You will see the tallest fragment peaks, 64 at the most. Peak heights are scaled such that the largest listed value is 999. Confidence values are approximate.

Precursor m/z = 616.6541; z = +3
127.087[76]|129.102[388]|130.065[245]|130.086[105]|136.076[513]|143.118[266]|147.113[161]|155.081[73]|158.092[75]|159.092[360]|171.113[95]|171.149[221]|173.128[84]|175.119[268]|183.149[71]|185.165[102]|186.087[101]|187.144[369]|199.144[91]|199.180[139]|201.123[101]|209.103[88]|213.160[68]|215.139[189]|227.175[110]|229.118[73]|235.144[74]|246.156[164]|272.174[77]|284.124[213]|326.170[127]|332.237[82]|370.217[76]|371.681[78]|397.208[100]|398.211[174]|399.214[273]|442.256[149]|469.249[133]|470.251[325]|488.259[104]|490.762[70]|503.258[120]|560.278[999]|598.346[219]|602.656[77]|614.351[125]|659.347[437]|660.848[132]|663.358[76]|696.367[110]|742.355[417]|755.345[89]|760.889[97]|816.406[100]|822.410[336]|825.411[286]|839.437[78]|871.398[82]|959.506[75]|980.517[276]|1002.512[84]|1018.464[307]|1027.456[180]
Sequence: VVEEAP[+15.9949]SIFLDAETRR (confidence 35%); else anything else (confidence 65%)
Interpreted peaks: y1-NH3 (158.092), a2 (171.149), y1 (175.119), b2 (199.144), y11 2+ (660.848), y12 2+ (696.367), y13 2+ (760.889), y14-H2O 2+ (816.406), y14 2+ (825.411)

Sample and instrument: Taxonomy: Homo sapiens. Enzymatic digestion was performed using trypsin. Mass spectrometer Q Exactive HF, fragmentation HCD.